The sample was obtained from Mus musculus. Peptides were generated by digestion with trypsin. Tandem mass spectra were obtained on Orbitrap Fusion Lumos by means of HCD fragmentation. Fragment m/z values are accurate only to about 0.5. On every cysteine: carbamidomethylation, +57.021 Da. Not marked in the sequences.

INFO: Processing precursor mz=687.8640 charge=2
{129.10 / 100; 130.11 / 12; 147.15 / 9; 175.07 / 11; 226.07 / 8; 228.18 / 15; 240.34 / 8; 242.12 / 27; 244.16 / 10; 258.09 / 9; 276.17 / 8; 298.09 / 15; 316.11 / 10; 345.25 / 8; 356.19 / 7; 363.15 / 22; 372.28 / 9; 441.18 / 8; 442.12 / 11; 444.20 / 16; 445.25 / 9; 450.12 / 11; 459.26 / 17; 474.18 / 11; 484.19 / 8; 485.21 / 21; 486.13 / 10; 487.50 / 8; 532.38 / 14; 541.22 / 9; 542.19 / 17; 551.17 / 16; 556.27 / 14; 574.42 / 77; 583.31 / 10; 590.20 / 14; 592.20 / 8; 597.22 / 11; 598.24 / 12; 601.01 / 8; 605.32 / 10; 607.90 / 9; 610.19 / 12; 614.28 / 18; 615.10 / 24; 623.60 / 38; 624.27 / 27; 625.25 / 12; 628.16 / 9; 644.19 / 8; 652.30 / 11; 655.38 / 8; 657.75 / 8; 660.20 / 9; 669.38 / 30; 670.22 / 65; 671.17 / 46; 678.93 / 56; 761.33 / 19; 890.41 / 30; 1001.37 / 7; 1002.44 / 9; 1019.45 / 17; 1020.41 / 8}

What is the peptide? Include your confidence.
GAVKEEGVNKSEK (prob. 0.99)

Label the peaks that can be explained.
- 129.10: b2 or y1-H2O
- 147.15: y1
- 228.18: b3
- 258.09: y2-H2O
- 276.17: y2
- 345.25: y3-H2O
- 356.19: b4
- 363.15: y3
- 474.18: y4-NH3
- 485.21: b5
- 574.42: y10 2+
- 597.22: b6-NH3
- 605.32: y5
- 614.28: b6
- 623.60: y11 2+
- 678.93: parent-H2O 2+
- 761.33: y7
- 890.41: y8
- 1001.37: y9-H2O
- 1002.44: y9-NH3
- 1019.45: y9
- 1020.41: y9 M+1

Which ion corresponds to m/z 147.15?
For m/z 147.15, the assignment is y1: the last residue (K), charge 1+.

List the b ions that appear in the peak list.
b3, b4, b5 and b6.

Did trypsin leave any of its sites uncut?
2: after K4 and K10.

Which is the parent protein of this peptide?
Poly [ADP-ribose] polymerase (Parp1, Q921K2), residues 509 to 521.